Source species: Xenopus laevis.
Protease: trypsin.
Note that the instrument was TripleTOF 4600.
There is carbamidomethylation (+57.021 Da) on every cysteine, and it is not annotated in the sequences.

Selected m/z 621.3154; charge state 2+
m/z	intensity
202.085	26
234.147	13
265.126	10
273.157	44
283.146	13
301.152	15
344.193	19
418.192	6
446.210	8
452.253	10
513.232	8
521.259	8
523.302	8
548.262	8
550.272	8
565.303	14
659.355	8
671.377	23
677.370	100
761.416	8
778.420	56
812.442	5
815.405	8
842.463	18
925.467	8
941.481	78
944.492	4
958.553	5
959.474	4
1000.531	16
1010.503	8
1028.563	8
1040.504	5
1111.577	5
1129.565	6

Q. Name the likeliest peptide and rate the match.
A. SGGVYTPGAAFSK
Match confidence: 99%

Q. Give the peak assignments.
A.
202.085,b3
234.147,y2
273.157,a4
283.146,b4-18
301.152,b4
446.210,b5-18
452.253,y4
523.302,y5
659.355,y7-18
677.370,y7
778.420,y8
941.481,y9

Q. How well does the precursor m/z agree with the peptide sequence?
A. +6.0 ppm, based on a calculated m/z of 621.3117.